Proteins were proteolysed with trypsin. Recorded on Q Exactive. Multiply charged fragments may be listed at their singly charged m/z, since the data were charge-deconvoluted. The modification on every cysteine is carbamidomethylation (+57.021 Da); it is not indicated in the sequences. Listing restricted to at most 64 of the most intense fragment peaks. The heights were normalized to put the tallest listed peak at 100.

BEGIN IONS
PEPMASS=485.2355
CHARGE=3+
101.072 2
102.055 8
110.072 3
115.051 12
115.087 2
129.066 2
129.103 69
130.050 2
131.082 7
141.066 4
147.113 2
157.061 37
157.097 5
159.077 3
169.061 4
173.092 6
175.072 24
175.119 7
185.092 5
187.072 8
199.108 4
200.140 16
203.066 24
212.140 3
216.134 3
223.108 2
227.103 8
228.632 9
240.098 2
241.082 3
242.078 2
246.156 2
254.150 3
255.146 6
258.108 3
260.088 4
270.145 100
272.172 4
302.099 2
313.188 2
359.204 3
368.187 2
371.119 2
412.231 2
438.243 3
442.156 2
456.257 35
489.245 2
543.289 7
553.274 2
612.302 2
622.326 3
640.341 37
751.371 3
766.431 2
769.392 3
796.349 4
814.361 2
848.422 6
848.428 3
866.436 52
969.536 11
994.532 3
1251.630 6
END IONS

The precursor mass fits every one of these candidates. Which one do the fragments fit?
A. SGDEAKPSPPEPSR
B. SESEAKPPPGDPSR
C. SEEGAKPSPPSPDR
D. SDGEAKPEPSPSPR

D
Per candidate, the matched b and y ions number 6 for A, 2 for B, 1 for C and 14 for D.

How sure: 0.99
Peak labels: 175.12 -> y1 +R; 272.17 -> y2 +P; 359.20 -> y3 +S; 456.26 -> y4 +P; 228.63 -> y4++; 543.29 -> y5 +S; 640.34 -> y6 +P; 769.39 -> y7 +E; 866.44 -> y8 +P; 994.53 -> y9 +K; 1251.63 -> y12 +GEA; 203.07 -> b2 +SD; 260.09 -> b3 +G; 814.36 -> b8; 255.15 -> y2-NH3; 438.24 -> y4-H2O; 622.33 -> y6-H2O; 751.37 -> y7-H2O; 848.43 -> y8-H2O; 242.08 -> b3-H2O; 371.12 -> b4-H2O; 442.16 -> b5-H2O; 796.35 -> b8-H2O; 175.07 -> a2; 157.10 -> int(PS-CO); 159.08 -> int(GE-CO); 169.06 -> int(GE-H2O); 185.09 -> int(PS); 187.07 -> int(GE); 199.11 -> int(PE-CO); 200.14 -> int(AK); 227.10 -> int(PE); 240.10 -> int(GEA-H2O); 258.11 -> int(GEA); 302.10 -> int(DGE); 102.06 -> immonium E